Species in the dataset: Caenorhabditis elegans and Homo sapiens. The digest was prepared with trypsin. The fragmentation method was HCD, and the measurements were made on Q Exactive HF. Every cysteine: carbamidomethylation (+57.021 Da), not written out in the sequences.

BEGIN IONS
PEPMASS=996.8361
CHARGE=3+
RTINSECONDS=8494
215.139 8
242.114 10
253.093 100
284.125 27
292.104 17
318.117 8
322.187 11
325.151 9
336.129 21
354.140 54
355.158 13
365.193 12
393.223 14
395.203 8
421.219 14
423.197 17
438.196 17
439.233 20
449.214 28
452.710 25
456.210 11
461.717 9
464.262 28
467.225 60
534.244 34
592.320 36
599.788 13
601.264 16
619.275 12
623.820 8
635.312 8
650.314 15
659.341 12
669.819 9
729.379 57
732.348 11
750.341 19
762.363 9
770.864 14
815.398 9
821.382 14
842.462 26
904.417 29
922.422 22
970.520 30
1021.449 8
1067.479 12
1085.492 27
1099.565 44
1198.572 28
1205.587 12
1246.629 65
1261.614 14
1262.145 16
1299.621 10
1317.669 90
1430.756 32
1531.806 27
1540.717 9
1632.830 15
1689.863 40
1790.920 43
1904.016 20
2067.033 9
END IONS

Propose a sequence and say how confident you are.
HDTLPADATYLTGTTIAFEQLHQAAFR
Probability: 99%
Alternative assignments: -

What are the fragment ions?
322.187 (y(2)), 393.223 (y(3)), 464.262 (y(4)), 592.320 (y(5)), 729.379 (y(6)), 365.193 (y(6)^2), 842.462 (y(7)), 970.520 (y(8)), 1099.565 (y(9)), 1246.629 (y(10)), 623.820 (y(10)^2), 1317.669 (y(11)), 659.341 (y(11)^2), 1430.756 (y(12)), 1531.806 (y(13)), 1689.863 (y(15)), 1790.920 (y(16)), 1904.016 (y(17)), 253.093 (b(2)), 354.140 (b(3)), 467.225 (b(4)), 635.312 (b(6)), 750.341 (b(7)), 821.382 (b(8)), 922.422 (b(9)), 461.717 (b(9)^2), 1085.492 (b(10)), 1198.572 (b(11)), 599.788 (b(11)^2), 1299.621 (b(12)), 650.314 (b(12)^2), 336.129 (b(3)-H2O), 449.214 (b(4)-H2O), 904.417 (b(9)-H2O), 452.710 (b(9)-H2O^2), 1067.479 (b(10)-H2O), 534.244 (b(10)-H2O^2), 669.819 (b(13)-H2O^2), 1540.717 (b(15)-H2O), 770.864 (b(15)-H2O^2), 439.233 (a(4)), 215.139 (TL internal), 284.125 (PAD internal), 456.210 (PADAT internal), 619.275 (PADATY internal)